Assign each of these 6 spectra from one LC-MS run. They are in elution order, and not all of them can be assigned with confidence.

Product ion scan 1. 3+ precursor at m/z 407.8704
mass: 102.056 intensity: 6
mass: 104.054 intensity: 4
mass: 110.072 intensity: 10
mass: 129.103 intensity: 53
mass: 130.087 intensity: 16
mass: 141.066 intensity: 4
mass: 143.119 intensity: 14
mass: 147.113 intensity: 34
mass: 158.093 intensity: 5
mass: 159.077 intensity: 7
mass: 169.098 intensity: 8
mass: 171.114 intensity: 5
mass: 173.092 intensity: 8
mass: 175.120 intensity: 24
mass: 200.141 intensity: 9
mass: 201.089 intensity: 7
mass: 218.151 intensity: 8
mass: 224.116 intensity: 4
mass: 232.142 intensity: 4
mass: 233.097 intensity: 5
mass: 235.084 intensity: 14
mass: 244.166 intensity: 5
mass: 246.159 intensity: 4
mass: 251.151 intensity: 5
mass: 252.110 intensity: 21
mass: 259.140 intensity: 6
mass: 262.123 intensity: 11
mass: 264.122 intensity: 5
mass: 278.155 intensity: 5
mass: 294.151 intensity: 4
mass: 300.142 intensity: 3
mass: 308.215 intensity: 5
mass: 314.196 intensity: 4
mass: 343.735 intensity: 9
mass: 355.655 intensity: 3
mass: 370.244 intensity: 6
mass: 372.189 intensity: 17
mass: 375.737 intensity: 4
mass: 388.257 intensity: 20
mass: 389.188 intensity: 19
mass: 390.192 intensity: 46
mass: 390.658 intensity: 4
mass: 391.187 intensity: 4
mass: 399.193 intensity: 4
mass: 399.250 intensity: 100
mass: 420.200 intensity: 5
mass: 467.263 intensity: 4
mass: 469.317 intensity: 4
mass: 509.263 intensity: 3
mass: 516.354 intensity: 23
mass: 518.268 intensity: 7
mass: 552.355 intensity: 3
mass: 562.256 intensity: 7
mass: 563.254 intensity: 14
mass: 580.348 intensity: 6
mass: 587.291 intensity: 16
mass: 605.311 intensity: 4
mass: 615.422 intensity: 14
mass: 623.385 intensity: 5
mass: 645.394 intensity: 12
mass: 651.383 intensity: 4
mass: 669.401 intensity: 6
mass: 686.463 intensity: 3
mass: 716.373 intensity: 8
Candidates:
  GESGTGKEMVAR	strong
Annotation: 175.120 -> y1, 246.159 -> y2, 605.311 -> y5, 518.268 -> y10++, 158.093 -> y1-NH3, 587.291 -> y5-H2O, 294.151 -> y5-H2O++, 716.373 -> y6-NH3, 509.263 -> y10-H2O++, 300.142 -> b7-H2O++, 159.077 -> a2, 102.056 -> immonium E, 104.054 -> immonium M

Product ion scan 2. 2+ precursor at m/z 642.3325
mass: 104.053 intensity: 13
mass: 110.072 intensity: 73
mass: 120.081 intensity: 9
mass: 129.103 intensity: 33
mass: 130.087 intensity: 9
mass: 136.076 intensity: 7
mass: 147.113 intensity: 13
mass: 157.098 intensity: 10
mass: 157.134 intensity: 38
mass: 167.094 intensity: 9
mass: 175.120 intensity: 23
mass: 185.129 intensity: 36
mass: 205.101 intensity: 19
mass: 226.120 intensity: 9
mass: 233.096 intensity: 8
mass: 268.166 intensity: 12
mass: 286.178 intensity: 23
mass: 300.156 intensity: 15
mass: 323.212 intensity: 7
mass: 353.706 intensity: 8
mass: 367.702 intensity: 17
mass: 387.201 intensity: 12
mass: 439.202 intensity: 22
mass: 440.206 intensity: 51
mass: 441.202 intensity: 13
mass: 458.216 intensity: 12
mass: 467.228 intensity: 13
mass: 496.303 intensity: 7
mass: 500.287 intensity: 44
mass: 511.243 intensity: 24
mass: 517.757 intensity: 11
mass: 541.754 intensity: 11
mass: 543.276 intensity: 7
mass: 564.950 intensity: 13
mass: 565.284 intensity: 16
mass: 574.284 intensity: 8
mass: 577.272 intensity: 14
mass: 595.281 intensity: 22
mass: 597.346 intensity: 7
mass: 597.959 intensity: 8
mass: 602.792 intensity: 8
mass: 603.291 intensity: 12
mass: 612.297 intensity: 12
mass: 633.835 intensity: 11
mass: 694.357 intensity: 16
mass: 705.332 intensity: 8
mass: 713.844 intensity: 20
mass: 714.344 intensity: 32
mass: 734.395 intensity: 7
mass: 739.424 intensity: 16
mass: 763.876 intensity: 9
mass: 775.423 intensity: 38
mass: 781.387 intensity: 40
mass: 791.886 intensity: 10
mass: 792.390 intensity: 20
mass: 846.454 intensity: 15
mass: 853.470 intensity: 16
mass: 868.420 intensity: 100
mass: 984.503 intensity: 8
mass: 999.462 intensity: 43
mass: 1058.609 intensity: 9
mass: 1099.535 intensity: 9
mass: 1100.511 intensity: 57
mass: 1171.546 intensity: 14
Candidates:
  ALDMNGSVALHR	very strong
Annotation: 175.120 -> y1, 496.303 -> y4, 739.424 -> y7, 853.470 -> y8, 984.503 -> y9, 1099.535 -> y10, 185.129 -> b2, 300.156 -> b3, 541.754 -> y10-NH3++, 157.134 -> a2, 104.053 -> immonium M, 110.072 -> immonium H
Likely interfering peptide: RTEIPHANDTSFGVGHAPLSTTEK, charge 4, m/z 642.08; its peaks: 147.113 -> y1, 387.201 -> b3, 500.287 -> b4, 565.284 -> y5, 734.395 -> b6, 775.423 -> y7

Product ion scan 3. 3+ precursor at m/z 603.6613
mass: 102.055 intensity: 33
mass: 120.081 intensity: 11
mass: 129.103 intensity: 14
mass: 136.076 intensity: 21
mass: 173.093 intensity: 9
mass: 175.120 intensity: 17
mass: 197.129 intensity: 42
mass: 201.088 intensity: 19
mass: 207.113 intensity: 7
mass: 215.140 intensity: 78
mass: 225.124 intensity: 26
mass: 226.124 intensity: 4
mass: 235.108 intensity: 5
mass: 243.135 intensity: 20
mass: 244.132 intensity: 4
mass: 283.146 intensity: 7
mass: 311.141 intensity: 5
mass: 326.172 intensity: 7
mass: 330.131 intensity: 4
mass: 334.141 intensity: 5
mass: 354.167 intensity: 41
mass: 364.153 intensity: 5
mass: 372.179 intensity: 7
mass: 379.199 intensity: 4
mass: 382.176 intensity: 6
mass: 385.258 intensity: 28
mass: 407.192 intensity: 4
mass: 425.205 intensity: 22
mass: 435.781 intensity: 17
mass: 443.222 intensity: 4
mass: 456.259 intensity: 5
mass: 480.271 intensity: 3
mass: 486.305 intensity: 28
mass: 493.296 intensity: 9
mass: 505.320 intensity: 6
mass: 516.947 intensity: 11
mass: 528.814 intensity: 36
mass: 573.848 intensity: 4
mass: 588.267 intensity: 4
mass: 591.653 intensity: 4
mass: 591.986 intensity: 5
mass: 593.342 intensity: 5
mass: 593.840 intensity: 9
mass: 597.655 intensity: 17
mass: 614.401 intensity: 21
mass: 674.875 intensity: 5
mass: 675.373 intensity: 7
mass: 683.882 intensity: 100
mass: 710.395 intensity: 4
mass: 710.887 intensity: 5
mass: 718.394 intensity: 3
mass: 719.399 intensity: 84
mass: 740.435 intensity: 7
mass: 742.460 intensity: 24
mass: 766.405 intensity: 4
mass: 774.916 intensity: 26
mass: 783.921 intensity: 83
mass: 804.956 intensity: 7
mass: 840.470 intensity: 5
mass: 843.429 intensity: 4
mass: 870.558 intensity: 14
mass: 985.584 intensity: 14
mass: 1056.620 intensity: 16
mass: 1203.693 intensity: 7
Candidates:
  ELEAYFADKQKTPIR	very strong
Annotation: 175.120 -> y1, 385.258 -> y3, 486.305 -> y4, 614.401 -> y5, 742.460 -> y6, 870.558 -> y7, 435.781 -> y7++, 985.584 -> y8, 493.296 -> y8++, 1056.620 -> y9, 528.814 -> y9++, 1203.693 -> y10, 683.882 -> y11++, 719.399 -> y12++, 783.921 -> y13++, 840.470 -> y14++, 243.135 -> b2, 372.179 -> b3, 593.342 -> y10-H2O++, 593.840 -> y10-NH3++, 674.875 -> y11-H2O++, 675.373 -> y11-NH3++, 710.395 -> y12-H2O++, 710.887 -> y12-NH3++, 774.916 -> y13-H2O++, 225.124 -> b2-H2O, 354.167 -> b3-H2O, 425.205 -> b4-H2O, 588.267 -> b5-H2O, 102.055 -> a1, 215.140 -> a2, 597.655 -> p-H2O+++, 173.093 -> internal-EA-CO, 201.088 -> internal-EA, 207.113 -> internal-AY-CO, 235.108 -> internal-AY, 244.132 -> internal-DK, 283.146 -> internal-YF-CO, 311.141 -> internal-YF, 334.141 -> internal-FAD, 364.153 -> internal-EAY, 382.176 -> internal-AYF, 120.081 -> immonium F, 136.076 -> immonium Y

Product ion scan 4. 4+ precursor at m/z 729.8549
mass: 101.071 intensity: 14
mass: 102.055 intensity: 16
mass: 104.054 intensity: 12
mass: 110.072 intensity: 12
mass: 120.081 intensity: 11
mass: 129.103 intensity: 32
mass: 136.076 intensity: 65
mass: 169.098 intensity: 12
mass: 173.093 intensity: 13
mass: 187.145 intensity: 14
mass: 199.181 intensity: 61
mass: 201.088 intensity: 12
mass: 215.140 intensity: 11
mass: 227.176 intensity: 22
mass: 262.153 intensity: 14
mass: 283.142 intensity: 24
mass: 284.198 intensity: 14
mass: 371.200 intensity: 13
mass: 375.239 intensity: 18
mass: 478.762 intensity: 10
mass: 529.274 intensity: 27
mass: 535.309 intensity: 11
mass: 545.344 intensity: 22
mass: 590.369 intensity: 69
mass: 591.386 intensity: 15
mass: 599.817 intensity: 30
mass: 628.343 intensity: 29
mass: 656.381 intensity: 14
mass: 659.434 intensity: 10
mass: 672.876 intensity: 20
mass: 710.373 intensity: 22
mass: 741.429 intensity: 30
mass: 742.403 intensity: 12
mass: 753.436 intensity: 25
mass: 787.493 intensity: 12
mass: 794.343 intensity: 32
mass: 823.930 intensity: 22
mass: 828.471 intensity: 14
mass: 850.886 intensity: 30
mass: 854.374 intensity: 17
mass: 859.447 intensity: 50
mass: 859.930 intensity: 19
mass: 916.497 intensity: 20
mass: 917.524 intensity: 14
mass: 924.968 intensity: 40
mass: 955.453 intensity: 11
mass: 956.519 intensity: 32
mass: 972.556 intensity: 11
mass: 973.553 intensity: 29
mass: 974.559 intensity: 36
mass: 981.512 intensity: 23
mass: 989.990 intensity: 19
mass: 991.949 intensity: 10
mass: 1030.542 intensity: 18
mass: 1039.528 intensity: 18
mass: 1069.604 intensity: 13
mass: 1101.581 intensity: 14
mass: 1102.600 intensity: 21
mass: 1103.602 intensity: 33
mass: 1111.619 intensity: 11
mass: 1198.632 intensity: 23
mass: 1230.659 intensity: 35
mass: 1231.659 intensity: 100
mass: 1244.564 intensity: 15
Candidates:
  QTEGTGVDVYTHGEMLPANYYPAFKK	weak
Annotation: 590.369 -> y5, 753.436 -> y6, 916.497 -> y7, 1030.542 -> y8, 1101.581 -> y9, 1198.632 -> y10, 599.817 -> y10++, 129.103 -> y1-H2O, 924.968 -> y16-H2O++, 794.343 -> b15-H2O++, 850.886 -> b16-H2O++, 991.949 -> b19-H2O++, 101.071 -> a1, 283.142 -> internal-PAN, 102.055 -> immonium E, 104.054 -> immonium M, 110.072 -> immonium H, 120.081 -> immonium F, 136.076 -> immonium Y
Likely interfering peptide: KSLNNVTAQLMAYDEKGDVVLVSAHSK, charge 4, m/z 730.14; its peaks: 529.274 -> y5, 628.343 -> y6, 656.381 -> b6, 741.429 -> y7, 956.519 -> b9, 1069.604 -> b10, 1111.619 -> y11

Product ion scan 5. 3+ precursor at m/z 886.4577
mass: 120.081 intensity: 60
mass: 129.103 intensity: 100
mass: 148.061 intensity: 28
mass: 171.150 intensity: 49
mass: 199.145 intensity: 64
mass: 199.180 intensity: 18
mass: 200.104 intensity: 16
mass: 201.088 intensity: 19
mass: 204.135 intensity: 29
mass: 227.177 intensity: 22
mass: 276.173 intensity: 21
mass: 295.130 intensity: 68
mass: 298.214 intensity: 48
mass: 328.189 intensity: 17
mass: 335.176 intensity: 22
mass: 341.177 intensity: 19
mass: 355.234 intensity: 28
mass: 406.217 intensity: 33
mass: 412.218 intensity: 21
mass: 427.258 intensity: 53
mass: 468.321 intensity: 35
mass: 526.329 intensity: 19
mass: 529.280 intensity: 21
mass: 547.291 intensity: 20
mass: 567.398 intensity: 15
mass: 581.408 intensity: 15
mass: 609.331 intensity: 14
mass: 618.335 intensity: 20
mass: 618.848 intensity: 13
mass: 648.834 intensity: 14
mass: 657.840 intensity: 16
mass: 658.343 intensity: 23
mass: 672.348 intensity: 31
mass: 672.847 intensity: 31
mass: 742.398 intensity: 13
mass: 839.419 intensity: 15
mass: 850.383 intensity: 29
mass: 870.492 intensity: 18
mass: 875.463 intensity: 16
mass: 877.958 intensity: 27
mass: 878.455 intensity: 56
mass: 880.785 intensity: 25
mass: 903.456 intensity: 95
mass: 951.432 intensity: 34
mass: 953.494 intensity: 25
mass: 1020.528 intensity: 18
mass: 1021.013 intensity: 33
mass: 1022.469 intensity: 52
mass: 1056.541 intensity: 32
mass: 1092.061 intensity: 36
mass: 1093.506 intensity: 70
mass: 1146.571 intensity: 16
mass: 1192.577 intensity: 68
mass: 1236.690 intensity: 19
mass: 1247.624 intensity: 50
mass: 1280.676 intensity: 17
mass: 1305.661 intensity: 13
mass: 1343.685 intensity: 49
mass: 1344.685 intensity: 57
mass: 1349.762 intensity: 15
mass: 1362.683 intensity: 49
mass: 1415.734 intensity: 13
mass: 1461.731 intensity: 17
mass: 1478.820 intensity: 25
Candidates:
  EAFKAAGLDPDKAPANWQELVAMGK	strong
Annotation: 204.135 -> y2, 335.176 -> y3, 406.217 -> y4, 875.463 -> y8, 1343.685 -> y12, 672.348 -> y12++, 877.958 -> y16++, 1020.528 -> y19++, 201.088 -> b2, 547.291 -> b5, 618.335 -> b6, 903.456 -> b9, 657.840 -> b13++, 129.103 -> y1-H2O, 529.280 -> b5-H2O, 648.834 -> b13-H2O++, 1247.624 -> b24-NH3++, 880.785 -> p-NH3+++, 200.104 -> internal-AAG, 412.218 -> internal-PDKA, 120.081 -> immonium F, 658.343 -> b13++ 13C, 672.847 -> y12++ 13C, 878.455 -> y16++ 13C, 1344.685 -> y12 13C
Likely interfering peptide: LIAIGIVAATGDETATEK, charge 2, m/z 886.99; its peaks: 227.177 -> b2, 298.214 -> b3, 468.321 -> b5, 581.408 -> b6, 850.383 -> y8, 951.432 -> y9, 1022.469 -> y10, 1093.506 -> y11, 1192.577 -> y12, 1305.661 -> y13, 1362.683 -> y14

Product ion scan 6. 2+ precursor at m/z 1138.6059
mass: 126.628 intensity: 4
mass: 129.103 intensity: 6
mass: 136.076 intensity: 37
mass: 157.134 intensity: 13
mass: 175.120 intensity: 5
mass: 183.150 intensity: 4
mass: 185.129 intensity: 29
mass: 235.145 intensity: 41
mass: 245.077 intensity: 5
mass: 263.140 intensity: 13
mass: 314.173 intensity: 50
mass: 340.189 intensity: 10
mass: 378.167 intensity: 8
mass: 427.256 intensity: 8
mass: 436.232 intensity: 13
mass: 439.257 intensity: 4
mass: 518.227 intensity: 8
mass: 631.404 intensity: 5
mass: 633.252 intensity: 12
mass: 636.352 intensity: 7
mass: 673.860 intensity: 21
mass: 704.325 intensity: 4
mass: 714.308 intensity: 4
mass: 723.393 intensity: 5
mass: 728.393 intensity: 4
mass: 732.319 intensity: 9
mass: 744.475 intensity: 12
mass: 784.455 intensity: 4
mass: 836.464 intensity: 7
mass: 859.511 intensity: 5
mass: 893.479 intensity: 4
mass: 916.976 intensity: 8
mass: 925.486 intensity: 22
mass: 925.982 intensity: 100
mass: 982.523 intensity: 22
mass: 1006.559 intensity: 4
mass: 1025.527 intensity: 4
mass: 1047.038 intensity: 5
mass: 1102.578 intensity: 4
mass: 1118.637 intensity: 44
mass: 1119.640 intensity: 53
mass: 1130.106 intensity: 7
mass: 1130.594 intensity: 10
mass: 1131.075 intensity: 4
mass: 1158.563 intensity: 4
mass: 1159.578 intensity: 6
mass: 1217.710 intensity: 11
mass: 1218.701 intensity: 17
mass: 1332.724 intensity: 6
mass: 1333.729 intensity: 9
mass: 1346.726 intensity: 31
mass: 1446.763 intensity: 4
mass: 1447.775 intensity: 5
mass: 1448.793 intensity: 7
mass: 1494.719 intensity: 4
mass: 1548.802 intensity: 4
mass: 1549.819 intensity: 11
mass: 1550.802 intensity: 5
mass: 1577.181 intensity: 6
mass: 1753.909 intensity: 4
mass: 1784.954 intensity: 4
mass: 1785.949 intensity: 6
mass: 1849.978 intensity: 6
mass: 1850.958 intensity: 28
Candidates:
  ALELPGFTDDVPGKTVTVGFGR	very strong
Annotation: 175.120 -> y1, 436.232 -> y4, 636.352 -> y6, 836.464 -> y8, 1118.637 -> y11, 1217.710 -> y12, 1332.724 -> y13, 1447.775 -> y14, 1548.802 -> y15, 1849.978 -> y18, 925.486 -> y18++, 185.129 -> b2, 314.173 -> b3, 427.256 -> b4, 728.393 -> b7, 1158.563 -> b11, 916.976 -> y18-NH3++, 157.134 -> a2, 1130.106 -> p-NH3++, 340.189 -> internal-ELP, 518.227 -> internal-PGFTD, 633.252 -> internal-PGFTDD, 1119.640 -> y11 13C, 1333.729 -> y13 13C

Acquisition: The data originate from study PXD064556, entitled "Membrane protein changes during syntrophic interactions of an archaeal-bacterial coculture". Species in the dataset: Nitratidesulfovibrio vulgaris str. Hildenborough and Methanococcus maripaludis S2. Conditions of this sample: material: whole cells; medium: CCMA medium, anaerobic, 37 °C; time: stationary phase. Peptides were produced with trypsin as the protease. Recorded with HCD fragmentation (instrument: Orbitrap Exploris 480).